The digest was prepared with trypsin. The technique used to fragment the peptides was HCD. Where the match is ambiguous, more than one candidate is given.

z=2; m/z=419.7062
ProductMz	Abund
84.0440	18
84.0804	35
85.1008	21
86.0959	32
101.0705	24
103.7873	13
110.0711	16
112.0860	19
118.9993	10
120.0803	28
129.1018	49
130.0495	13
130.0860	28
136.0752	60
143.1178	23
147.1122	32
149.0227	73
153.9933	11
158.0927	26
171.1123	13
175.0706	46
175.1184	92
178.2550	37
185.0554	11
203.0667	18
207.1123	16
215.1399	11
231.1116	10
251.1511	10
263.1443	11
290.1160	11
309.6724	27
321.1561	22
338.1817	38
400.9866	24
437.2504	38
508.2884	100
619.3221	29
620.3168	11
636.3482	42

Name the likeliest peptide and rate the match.
- DSQAVYR, probability 0.99

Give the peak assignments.
175.1184 y(1); 338.1817 y(2); 437.2504 y(3); 508.2884 y(4); 636.3482 y(5); 203.0667 b(2); 158.0927 y(1)-NH3; 321.1561 y(2)-NH3; 619.3221 y(5)-NH3; 185.0554 b(2)-H2O; 175.0706 a(2); 143.1178 internal AV-CO; 171.1123 internal AV; 84.0440 imm. Q-NH3; 101.0705 imm. Q; 112.0860 imm. R-NH3; 136.0752 imm. Y

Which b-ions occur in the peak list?
b2.